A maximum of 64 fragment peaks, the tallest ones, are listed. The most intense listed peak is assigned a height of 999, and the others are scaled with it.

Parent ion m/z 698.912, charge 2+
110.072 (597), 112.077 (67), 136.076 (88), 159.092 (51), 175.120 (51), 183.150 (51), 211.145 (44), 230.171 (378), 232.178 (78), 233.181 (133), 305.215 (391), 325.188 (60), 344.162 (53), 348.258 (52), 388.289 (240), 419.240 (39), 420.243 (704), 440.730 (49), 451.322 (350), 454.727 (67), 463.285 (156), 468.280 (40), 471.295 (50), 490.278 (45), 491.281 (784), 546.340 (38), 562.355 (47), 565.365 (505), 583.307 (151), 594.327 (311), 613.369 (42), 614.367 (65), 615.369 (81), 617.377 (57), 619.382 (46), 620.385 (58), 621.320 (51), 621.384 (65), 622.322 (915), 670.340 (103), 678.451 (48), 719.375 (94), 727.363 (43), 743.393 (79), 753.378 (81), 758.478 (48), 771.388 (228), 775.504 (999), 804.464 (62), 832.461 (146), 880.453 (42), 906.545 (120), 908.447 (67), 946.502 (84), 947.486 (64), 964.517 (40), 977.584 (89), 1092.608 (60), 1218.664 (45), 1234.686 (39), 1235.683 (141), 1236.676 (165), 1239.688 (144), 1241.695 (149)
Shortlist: {"(+304.21)-DAMPINK(+304.21)": "99%"}
Elemental formula: C49[13C]14H107N11[15N]4O17S | Explained intensity: 58% | Backbone bonds with an ion: 6 of 6 | Protein match: ATP-dependent zinc metalloprotease YME1L1 (Yme1l1, O88967) | Position in protein: 554-560 | Measured neutral mass: 1395.809 Da
Ion assignments:
110.072 597 ?
112.077 67 ?
136.076 88 ?
159.092 51 ?
175.120 51 ?
183.150 51 internal PI-CO
211.145 44 internal PI
230.171 378 ?
232.178 78 ?
233.181 133 ?
305.215 391 intact tag
325.188 60 internal PIN
344.162 53 ?
348.258 52 ?
388.289 240 ?
419.240 39 ?
420.243 704 b1
440.730 49 ?
451.322 350 y1
454.727 67 ?
463.285 156 a2
468.280 40 ?
471.295 50 ?
490.278 45 ?
491.281 784 b2
546.340 38 ?
562.355 47 ?
565.365 505 y2
583.307 151 ?
594.327 311 a3
613.369 42 ?
614.367 65 ?
615.369 81 ?
617.377 57 ?
619.382 46 ?
620.385 58 ?
621.320 51 ?
621.384 65 ?
622.322 915 b3
670.340 103 ?
678.451 48 y3
719.375 94 b4
727.363 43 ?
743.393 79 ?
753.378 81 ?
758.478 48 y4-NH3
771.388 228 ?
775.504 999 y4
804.464 62 a5
832.461 146 b5
880.453 42 ?
906.545 120 y5
908.447 67 ?
946.502 84 b6
947.486 64 ?
964.517 40 ?
977.584 89 y6
1092.608 60 ?
1218.664 45 ?
1234.686 39 ?
1235.683 141 ?
1236.676 165 ?
1239.688 144 ?
1241.695 149 ?

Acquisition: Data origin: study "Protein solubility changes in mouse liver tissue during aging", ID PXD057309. The sample was sourced from Mus musculus. The sample: run type: fraction series; material: liver; fraction: 40. The digesting enzyme was trypsin. Instrument: Orbitrap Exploris 480 (fragmentation by HCD).